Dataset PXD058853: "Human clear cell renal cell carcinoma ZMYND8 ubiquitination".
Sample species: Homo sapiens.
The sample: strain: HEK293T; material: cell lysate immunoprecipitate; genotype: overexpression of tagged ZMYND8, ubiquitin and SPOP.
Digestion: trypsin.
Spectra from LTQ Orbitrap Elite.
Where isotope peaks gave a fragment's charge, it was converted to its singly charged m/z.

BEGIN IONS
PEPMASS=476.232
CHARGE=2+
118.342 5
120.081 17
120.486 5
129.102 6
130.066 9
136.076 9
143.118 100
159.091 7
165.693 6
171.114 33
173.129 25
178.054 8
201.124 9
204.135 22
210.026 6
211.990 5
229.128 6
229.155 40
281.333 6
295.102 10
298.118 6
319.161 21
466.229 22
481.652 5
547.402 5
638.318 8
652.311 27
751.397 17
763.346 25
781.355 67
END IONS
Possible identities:
- AVEWFDGK [0.99]
Mods: none
Bonds covered: 5 of 7
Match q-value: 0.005
Measured neutral mass: 950.449 Da
Cleavage: one end was not made by the enzyme
Stretches of unproven order: A1-V2, G7-K8
Fragment matches: [(120.081, "immonium F"), (129.102, "y1-H2O"), (143.118, "a2"), (159.091, "immonium W"), (171.114, "b2"), (204.135, "y2"), (319.161, "y3"), (466.229, "y4"), (652.311, "y5"), (763.346, "y6-H2O"), (781.355, "y6")]